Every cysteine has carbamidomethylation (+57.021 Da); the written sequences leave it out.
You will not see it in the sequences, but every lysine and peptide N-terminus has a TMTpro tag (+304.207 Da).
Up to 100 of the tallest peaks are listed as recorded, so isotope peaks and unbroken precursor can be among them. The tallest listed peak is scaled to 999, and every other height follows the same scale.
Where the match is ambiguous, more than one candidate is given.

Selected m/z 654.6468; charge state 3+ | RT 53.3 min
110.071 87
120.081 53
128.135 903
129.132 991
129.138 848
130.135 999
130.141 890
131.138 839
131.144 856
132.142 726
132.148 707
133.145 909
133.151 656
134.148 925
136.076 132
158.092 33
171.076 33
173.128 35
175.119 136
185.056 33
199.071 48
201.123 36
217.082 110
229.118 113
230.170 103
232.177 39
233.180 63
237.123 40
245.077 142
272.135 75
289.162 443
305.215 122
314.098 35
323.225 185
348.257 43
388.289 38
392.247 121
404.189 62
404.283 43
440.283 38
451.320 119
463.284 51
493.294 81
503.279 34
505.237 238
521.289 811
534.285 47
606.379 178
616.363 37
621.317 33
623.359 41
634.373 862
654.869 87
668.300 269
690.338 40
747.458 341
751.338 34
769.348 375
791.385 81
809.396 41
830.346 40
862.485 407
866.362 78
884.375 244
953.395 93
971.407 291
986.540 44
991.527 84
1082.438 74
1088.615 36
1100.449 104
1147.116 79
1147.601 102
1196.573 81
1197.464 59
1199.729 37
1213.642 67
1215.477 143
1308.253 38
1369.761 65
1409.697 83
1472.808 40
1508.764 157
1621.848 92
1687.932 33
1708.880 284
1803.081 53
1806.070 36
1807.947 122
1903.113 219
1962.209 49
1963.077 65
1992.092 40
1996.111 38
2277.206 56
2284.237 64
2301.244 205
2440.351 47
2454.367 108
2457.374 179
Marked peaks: y1 175.12, y2 289.16, y3 404.19, y4 505.24, y5 668.30, y6 769.35, y7 884.38, y8 971.41, y9 1100.45, y10 1215.48, b1 392.25, b2 521.29, b3 634.37, b4 747.46, b5 862.49, b6 991.53, y1-NH3 158.09, y2-NH3 272.14, y6-H2O 751.34, y7-H2O 866.36, y8-H2O 953.40, y9-H2O 1082.44, y10-H2O 1197.46, b2-H2O 503.28, b3-H2O 616.36, a2 493.29, a3 606.38, int ES-H2O 199.07, int LD-CO 201.12, int ES 217.08, int LD 229.12, int DE 245.08, immonium Y 136.08, intact tag 305.22, reporter 128.14, reporter 129.13, reporter 129.14, reporter 130.14, reporter 130.14, reporter 131.14, reporter 131.14, reporter 132.14, reporter 132.15, reporter 133.15, reporter 133.15, reporter 134.15
Sequences that fit:
* SEILDESDTYTDNR (secure)
PTMs: only the fixed ones; Theoretical neutral mass: 1960.9186 Da; Precursor mass error: -0.0 ppm; Bonds covered: 13 of 13; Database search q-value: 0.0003; Source protein: Metal transporter CNNM4 (Cnnm4, P0C588); Organism: Rattus norvegicus; Residues whose order the peaks leave open: none

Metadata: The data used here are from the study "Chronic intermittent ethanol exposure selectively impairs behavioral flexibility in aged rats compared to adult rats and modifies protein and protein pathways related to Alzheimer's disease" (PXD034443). Material from Rattus norvegicus was analysed. Conditions of this sample: material: hippocampus; time: aged (70 weeks old at start); tmt mix: ethanol gavage and water gavage rats; fraction: 2. Proteins were proteolysed with trypsin. Source instrument: Q Exactive HF.